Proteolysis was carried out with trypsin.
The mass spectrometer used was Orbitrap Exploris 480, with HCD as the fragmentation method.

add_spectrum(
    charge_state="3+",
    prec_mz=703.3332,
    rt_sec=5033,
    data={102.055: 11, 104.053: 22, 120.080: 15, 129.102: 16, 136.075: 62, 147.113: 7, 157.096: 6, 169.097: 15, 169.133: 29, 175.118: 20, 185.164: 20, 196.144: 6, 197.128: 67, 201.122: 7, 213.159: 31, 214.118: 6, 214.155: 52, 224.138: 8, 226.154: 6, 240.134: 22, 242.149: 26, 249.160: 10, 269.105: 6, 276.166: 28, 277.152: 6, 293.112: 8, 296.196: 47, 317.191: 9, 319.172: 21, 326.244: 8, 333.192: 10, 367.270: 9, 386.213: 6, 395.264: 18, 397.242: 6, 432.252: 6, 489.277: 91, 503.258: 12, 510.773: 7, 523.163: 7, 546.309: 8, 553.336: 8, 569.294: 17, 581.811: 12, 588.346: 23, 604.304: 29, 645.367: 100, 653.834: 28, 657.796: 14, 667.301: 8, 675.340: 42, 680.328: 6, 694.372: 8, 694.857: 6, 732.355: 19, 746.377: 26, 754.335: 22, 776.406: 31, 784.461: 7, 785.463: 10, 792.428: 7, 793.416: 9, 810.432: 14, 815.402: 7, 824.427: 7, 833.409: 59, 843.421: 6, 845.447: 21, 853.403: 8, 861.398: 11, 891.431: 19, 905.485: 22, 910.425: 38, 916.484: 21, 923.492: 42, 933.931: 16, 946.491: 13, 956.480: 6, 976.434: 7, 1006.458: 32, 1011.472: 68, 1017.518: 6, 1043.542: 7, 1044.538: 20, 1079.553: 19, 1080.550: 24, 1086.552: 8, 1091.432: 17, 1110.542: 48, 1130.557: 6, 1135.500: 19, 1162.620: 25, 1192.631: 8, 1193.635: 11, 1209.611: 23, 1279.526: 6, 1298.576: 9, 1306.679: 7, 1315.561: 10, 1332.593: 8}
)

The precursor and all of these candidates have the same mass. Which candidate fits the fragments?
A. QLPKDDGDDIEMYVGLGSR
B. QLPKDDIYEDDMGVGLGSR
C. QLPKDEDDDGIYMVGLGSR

(B)
The number of matched b and y ions is 7 for A, 15 for B and 7 for C.

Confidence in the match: confident
Ions assigned:
mz,ion
175.12,y1
319.17,y3
432.25,y4
489.28,y5
588.35,y6
645.37,y7
776.41,y8
891.43,y9
1006.46,y10
1135.50,y11
1298.58,y12
933.93,y17++
242.15,b2
810.43,b7
1332.59,b11
224.14,b2-H2O
680.33,b6-NH3
792.43,b7-H2O
793.42,b7-NH3
956.48,b8-NH3
1315.56,b11-NH3
657.80,b11-H2O++
214.16,a2
214.12,GVG internal
523.16,YEDD internal
569.29,PKDDI internal
732.36,PKDDIY internal
102.06,Imm-E
104.05,Imm-M
136.08,Imm-Y
Probably co-isolated: VPVVTGVSEFDTR [z=2] - b2 197.13, y2 276.17, b3 296.20, b4 395.26, b6 553.34, y5 667.30, y6 754.34, y7 853.40, y8 910.43, y9 1011.47, y10 1110.54, y11 1209.61